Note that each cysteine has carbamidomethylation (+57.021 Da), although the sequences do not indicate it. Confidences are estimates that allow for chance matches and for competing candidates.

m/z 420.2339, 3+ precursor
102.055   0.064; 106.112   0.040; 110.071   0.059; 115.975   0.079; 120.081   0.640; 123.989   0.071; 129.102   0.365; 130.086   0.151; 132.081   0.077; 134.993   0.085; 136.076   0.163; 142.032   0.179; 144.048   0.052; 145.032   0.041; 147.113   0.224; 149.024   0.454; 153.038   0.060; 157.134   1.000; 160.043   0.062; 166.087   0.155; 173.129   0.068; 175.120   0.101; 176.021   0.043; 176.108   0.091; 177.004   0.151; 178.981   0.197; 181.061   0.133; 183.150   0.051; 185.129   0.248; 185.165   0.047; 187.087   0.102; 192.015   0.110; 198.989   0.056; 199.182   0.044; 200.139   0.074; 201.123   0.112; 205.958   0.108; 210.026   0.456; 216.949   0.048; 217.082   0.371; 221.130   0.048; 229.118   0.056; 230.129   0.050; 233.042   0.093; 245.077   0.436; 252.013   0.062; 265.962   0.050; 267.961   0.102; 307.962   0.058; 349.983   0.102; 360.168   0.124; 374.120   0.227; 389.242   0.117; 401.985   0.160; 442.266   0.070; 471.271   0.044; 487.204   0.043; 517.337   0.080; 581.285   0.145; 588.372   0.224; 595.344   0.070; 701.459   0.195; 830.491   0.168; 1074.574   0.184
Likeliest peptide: ALDEELAKLEK
Confidence in the match: near certain
Elemental formula: C55H95N13O20; Share of listed intensity explained: 36%; Backbone bonds with an ion: 7 of 10
Assignments: 102.055 imm. E, 129.102 y(1)-H2O, 130.086 y(1)-NH3, 147.113 y(1), 157.134 a(2), 185.129 b(2), 374.120 DEE internal, 389.242 y(3), 442.266 ELAK internal, 471.271 y(8)-H2O^2, 487.204 LDEE internal, 517.337 y(4), 588.372 y(5), 701.459 y(6), 830.491 y(7), 1074.574 y(9)

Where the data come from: Proteolytic enzyme: trypsin. Spectra were acquired on Orbitrap Fusion. Multiply charged fragments may be listed at their singly charged m/z, since the data were charge-deconvoluted.